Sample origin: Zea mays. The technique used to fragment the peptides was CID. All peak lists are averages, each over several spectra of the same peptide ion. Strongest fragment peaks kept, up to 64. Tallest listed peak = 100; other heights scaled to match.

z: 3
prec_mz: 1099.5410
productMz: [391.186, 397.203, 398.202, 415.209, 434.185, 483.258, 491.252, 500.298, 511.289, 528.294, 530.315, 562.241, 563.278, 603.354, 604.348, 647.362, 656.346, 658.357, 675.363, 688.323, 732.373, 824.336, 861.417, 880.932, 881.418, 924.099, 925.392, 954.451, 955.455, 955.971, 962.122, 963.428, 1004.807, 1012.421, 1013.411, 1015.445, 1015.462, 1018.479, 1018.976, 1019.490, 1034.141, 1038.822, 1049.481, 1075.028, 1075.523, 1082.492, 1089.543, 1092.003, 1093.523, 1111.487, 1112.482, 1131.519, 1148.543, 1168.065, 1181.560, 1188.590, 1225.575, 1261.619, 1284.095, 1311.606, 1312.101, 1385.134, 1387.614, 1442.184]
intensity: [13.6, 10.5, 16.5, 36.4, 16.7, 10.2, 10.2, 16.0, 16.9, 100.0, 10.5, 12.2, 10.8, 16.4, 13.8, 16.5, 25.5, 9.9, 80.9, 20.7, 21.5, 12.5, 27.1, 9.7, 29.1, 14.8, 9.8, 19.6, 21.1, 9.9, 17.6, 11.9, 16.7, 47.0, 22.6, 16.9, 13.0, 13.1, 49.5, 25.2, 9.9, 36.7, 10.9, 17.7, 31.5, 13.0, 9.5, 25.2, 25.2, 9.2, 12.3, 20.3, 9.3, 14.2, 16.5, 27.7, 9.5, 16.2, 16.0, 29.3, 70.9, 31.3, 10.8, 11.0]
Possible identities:
#1 ALTEIFGDDSVLQFGGGTLGHPWGNAPGAAANR [90%]
Formula: C146H218N42O46
Calculated monoisotopic mass: 3295.6010 Da
Explained intensity: 50%
Cleavages seen: 14 of 32
Order taken from the database: A1-E4, G15-L19, G20-H21, P22-A26, P27-R33
Peak labels: 397.203 (b(4)-H2O), 415.209 (b(4)), 500.298 (a(5)), 528.294 (b(5)), 647.362 (a(6)), 656.346 (y(7)), 675.363 (b(6)), 688.323 (y(14)^2), 732.373 (b(7)), 880.932 (y(19)^2), 881.418 (y(10)-NH3), 954.451 (y(20)^2), 1018.479 (y(21)^2), 1049.481 (b(10)), 1075.028 (y(22)^2), 1075.523 (y(22)^2 13C), 1093.523 (precursor-H2O^3), 1148.543 (b(11)), 1168.065 (y(24)^2), 1181.560 (y(12)), 1225.575 (y(25)^2), 1261.619 (b(12)), 1311.606 (y(27)^2), 1312.101 (b(26)-H2O^2), 1385.134 (y(28)^2)